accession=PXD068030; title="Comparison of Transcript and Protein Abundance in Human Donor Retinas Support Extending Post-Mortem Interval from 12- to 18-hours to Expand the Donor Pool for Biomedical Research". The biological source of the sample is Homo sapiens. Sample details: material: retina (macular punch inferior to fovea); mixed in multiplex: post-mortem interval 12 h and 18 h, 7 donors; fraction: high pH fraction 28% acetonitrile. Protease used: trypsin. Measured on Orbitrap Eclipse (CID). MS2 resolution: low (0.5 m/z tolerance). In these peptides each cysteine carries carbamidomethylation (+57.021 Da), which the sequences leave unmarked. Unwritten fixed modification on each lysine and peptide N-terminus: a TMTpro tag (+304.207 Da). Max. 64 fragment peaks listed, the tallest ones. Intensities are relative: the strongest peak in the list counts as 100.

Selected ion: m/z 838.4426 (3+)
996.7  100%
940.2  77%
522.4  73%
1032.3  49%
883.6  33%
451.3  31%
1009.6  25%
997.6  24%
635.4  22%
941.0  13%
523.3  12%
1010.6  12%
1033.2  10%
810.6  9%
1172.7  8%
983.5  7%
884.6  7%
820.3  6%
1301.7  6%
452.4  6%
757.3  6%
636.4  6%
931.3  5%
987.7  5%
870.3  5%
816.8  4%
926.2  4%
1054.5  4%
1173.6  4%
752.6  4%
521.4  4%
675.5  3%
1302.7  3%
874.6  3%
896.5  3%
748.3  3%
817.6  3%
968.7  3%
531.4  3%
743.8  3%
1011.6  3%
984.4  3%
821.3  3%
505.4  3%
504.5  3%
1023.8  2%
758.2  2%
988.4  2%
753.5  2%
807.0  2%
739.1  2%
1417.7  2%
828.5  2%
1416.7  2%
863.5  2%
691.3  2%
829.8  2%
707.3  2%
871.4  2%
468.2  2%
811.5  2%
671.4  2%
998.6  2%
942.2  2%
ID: YWELIYEDSM(ox)DLIAK
Estimated probability: 99%
Modifications: oxidation on M10
Formula: C104[13C]14H179N19[15N]4O34S
Explained intensity: 72%
Backbone bonds with an ion: 11 of 14
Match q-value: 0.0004
From protein: Citrate synthase, mitochondrial (CS, O75390)
Position in protein: 194-208
Organism: Homo sapiens
Observed mass: 2512.306 Da
Stretches of unproven order: Y1-L4
Fragment annotation: 996.7 is b13++ | 940.2 is b12++ | 522.4 is y2 | 1032.3 is b14++ | 883.6 is b11++ | 451.3 is y1 | 1009.6 is b5 | 635.4 is y3 | 523.3 is y2 isotope | 1010.6 is y6 | 1172.7 is b6 | 1301.7 is b7 | 452.4 is y1 isotope | 1173.6 is b6 isotope | 1302.7 is b7 isotope | 896.5 is b4 | 1011.6 is y6 isotope | 1417.7 is b8 isotope | 1416.7 is b8 | 863.5 is y5